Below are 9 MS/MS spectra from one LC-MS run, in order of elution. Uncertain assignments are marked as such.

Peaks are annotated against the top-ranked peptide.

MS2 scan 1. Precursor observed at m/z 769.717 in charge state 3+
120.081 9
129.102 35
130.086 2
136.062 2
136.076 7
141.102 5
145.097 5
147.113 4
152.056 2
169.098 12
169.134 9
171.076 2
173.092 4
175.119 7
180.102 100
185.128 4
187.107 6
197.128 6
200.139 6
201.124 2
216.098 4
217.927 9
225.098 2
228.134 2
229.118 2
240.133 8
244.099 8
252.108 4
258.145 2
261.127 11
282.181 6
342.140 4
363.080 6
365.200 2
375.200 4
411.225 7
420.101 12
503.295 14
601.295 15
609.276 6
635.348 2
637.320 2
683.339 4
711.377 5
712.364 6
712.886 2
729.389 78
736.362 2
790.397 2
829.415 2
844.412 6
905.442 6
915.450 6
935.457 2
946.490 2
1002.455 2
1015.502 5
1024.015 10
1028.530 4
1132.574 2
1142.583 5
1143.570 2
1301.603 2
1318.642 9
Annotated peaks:
* 129.10 = y1-18
* 130.09 = y1-17
* 147.11 = y1
* 197.13 = b2-64
* 258.15 = y2-18
* 261.13 = b2
* 282.18 = internal PAL
* 365.20 = y6^2+
* 411.23 = internal PALE
* 503.30 = y4
* 711.38 = y6-18
* 712.36 = y6-17
* 729.39 = y6
* 829.42 = b15-18^2+
* 844.41 = y7
* 915.45 = y8
* 1015.50 = y18-17^2+
* 1024.02 = y18^2+
* 1028.53 = y9
* 1142.58 = y10
Peptide candidates: {"LM[Oxidation]PALEKNHDNLADPEAREK": "highly likely, 90%"}
PTMs: oxidation on M2
Theoretical neutral mass: 2306.1325 Da
Matched intensity: 41%

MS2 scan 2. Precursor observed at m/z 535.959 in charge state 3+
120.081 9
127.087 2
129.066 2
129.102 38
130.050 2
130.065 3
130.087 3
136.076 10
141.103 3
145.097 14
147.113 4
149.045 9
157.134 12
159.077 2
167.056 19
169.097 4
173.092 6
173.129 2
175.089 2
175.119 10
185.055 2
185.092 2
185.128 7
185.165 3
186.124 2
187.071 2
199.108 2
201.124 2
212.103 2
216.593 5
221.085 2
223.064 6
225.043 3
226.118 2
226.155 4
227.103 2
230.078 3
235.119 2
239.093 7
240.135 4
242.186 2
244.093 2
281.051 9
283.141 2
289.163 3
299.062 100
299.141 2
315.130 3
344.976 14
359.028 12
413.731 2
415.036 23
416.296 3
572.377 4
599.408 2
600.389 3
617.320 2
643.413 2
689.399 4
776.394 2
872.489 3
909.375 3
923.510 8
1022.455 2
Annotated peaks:
* 157.13 = a2
* 175.12 = y1
* 185.13 = b2
* 413.73 = y7^2+
* 416.30 = y3
* 689.40 = y6
* 923.51 = y8
Peptide candidates: {"ALLADQAPHGTDIKR": "more likely than not, 65%", "none of these": "less likely, 35%"}

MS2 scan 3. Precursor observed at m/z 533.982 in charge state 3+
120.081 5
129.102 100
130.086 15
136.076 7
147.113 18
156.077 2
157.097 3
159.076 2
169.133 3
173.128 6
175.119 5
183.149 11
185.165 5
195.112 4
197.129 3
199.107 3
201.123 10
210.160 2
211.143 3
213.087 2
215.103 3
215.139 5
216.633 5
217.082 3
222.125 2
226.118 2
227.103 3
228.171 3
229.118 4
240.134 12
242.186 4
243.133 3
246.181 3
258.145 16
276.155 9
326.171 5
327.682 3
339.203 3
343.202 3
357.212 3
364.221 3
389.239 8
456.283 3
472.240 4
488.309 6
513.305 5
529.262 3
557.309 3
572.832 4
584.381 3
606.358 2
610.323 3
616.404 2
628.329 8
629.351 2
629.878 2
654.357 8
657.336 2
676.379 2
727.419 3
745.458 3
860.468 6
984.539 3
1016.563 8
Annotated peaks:
* 129.10 = y1-18
* 130.09 = y1-17
* 147.11 = y1
* 242.19 = b2
* 258.15 = y2-18
* 276.16 = y2
* 339.20 = b3-18
* 357.21 = b3
* 456.28 = b4
* 572.83 = y10^2+
* 727.42 = b13^2+
Peptide candidates: {"KLDVNLKTIEIGEK": "more likely than not, 70%", "none of these": "less likely, 30%"}

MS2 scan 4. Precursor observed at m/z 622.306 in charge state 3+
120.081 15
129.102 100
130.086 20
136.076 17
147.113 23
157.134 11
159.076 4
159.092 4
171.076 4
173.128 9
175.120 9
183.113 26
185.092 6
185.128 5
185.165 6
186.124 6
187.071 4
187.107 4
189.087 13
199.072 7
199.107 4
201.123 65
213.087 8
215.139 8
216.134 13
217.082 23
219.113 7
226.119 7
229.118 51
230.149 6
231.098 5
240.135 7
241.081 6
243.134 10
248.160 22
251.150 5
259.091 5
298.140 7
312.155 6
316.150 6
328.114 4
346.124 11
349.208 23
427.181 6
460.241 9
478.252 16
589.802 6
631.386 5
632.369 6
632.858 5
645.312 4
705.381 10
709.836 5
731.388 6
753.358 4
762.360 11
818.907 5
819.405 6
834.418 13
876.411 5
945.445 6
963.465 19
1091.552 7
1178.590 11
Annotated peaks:
* 175.12 = y1
* 201.12 = a2
* 229.12 = b2
* 328.11 = internal DTE-18
* 346.12 = internal DTE
* 589.80 = y10^2+
* 645.31 = y11-18^2+
* 753.36 = y13-18^2+
* 762.36 = y13^2+
* 818.91 = y14^2+
* 819.41 = y14^2+ iso1
* 1178.59 = y10
Peptide candidates: {"EVLDTEAVENNPEHLR": "less likely, 25%", "none of these": "more likely than not, 75%"}

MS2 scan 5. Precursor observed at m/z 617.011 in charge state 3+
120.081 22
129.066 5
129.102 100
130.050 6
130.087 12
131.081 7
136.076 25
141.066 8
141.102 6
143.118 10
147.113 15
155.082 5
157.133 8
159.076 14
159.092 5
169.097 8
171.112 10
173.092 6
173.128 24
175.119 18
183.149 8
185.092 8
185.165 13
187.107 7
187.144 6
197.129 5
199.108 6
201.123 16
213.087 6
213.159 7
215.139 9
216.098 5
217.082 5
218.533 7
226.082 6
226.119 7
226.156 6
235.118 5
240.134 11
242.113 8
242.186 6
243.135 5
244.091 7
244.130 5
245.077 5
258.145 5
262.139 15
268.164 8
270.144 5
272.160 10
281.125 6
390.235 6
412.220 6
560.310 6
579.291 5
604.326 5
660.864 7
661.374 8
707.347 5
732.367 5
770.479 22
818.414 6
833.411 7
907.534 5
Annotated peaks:
* 129.10 = y1-18
* 130.09 = y1-17
* 131.08 = a2
* 141.07 = b2-18
* 147.11 = y1
* 159.08 = b2
* 187.11 = y3-17^2+
* 242.11 = b3-18
* 244.13 = y2-18
* 262.14 = y2
* 268.16 = internal PAV
* 272.16 = internal TGL
* 390.24 = y3
* 412.22 = b5-18
* 604.33 = y11^2+
* 660.86 = y12^2+
* 770.48 = y7
* 907.53 = y8
Peptide candidates: {"GTTGLVLNGEHPAVLKDK": "highly likely, 90%"}
PTMs: none
Theoretical neutral mass: 1848.0105 Da
Matched intensity: 41%

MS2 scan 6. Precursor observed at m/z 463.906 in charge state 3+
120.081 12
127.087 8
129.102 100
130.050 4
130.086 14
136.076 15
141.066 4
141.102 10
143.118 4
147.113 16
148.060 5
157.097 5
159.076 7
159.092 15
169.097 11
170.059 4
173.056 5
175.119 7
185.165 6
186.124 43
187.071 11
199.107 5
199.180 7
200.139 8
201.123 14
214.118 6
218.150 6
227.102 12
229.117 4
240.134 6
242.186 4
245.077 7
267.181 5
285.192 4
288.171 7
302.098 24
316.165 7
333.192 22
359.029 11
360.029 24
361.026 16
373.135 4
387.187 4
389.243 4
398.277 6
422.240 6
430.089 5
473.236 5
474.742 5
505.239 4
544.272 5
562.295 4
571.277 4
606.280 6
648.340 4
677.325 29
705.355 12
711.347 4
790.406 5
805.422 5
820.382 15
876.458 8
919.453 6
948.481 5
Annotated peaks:
* 129.10 = a2
* 130.09 = y1-17
* 147.11 = y1
* 157.10 = b2
* 159.09 = imm. W
* 302.10 = internal GED
* 316.17 = y2-17
* 333.19 = y2
* 505.24 = y4
* 544.27 = y10-17^2+
* 677.33 = y6
* 805.42 = y7
* 876.46 = y8
Peptide candidates: {"VGEDIAKATGDWK": "almost certain, 99%"}
PTMs: none
Theoretical neutral mass: 1388.6936 Da
Matched intensity: 38%
Likely interfering peptide: NVILKDGPEGFAK (3+), giving b2 214.12, y2 218.15, y4 422.24, y7 705.36, y8 820.38, y9 948.48

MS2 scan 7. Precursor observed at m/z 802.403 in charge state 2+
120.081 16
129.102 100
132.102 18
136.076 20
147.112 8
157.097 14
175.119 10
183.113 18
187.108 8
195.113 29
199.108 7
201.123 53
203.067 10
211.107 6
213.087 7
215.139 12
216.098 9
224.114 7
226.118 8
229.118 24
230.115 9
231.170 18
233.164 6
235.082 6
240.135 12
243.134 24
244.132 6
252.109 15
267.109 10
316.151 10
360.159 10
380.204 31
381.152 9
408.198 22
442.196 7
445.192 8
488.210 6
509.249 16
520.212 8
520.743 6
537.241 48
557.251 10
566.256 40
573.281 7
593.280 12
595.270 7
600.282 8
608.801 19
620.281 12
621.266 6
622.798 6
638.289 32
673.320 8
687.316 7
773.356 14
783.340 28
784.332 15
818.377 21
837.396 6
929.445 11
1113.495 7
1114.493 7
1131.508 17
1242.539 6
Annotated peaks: none made
Peptide candidates: no confident match

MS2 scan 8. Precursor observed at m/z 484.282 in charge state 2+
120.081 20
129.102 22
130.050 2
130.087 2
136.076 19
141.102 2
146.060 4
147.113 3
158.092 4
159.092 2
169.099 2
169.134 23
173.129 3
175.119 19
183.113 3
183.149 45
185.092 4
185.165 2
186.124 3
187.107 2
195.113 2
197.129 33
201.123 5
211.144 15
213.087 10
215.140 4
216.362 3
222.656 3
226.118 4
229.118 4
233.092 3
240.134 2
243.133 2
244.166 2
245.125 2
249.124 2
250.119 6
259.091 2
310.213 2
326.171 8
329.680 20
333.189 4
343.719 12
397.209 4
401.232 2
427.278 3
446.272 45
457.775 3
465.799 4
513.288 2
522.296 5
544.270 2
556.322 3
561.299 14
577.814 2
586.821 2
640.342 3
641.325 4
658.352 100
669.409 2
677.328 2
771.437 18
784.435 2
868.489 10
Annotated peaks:
* 141.10 = internal PA-28
* 158.09 = y1-17
* 169.10 = internal PA
* 169.13 = a2
* 173.13 = internal IS-28
* 175.12 = y1
* 183.11 = internal IS-18
* 183.15 = internal PL-28
* 197.13 = b2
* 201.12 = internal IS
* 211.14 = internal PL
* 310.21 = b3
* 329.68 = y6^2+
* 544.27 = y5-17
* 561.30 = y5
* 640.34 = y6-18
* 641.33 = y6-17
* 658.35 = y6
* 771.44 = y7
* 868.49 = y8
Peptide candidates: {"VPLPAISDR": "highly likely, 85%", "none of these": "less likely, 15%"}
PTMs: none
Theoretical neutral mass: 966.5498 Da
Matched intensity: 57%

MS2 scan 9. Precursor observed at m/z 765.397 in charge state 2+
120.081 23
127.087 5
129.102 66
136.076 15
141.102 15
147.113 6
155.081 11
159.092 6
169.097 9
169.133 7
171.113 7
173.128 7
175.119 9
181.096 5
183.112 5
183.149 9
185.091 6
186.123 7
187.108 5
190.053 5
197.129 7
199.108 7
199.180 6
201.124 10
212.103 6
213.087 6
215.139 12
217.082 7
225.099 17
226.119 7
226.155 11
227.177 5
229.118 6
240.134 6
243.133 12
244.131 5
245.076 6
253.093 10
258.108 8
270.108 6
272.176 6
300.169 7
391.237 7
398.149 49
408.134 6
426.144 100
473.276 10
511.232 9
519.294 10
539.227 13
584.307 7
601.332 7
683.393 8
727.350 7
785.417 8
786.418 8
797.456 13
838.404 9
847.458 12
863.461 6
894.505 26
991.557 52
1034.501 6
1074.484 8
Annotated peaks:
* 129.10 = y1-18
* 147.11 = y1
* 201.12 = y2-17
* 391.24 = internal PPPV
* 398.15 = a3
* 408.13 = b3-18
* 426.14 = b3
* 473.28 = y5
* 511.23 = a4
* 519.29 = internal PPPVQ
* 539.23 = b4
* 584.31 = y6-17
* 601.33 = y6
* 797.46 = y8
* 894.51 = y9
* 991.56 = y10
Peptide candidates: {"[Acetyl]-MDHLPPPVQGPTAK": "highly likely, 90%"}
PTMs: acetylation on the N-terminus
Theoretical neutral mass: 1528.7708 Da
Matched intensity: 50%

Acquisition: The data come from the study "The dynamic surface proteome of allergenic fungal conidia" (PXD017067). Cleaved with trypsin. The measurements were made on Q Exactive.